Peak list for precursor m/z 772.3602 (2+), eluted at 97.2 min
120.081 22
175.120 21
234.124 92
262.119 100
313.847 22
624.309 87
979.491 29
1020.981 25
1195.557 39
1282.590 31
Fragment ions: 175.120 [y_1 +R] | 624.309 [y_5] | 979.491 [y_8 +NQI] | 1195.557 [y_10 +SE] | 262.119 [b_2 +NF] | 1282.590 [b_11] | 234.124 [a_2] | 120.081 [immonium F]
Candidate sequences:
1. NFSSENQISQFSR (very high, 99%)
Molecular formula: C65H98N20O24
Explained intensity: 90%
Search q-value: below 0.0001
From protein: SSD domain-containing protein (THAPSDRAFT_21161, B8BTM9)
Location: 376-388
Order taken from the database: N1-F2, S4-E5, N6-I8, S9-F11

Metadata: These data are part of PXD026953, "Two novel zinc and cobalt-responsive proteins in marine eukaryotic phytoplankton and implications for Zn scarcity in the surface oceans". Conditions of this sample: organism: Thalassiosira pseudonana; strain: CCMP1335; material: whole cells; treatment: zinc added (no cobalt); time: log phase; medium: EDTA-buffered trace metal seawater medium. The proteins underwent trypsin digestion. What were the spectra measured on? Q Exactive.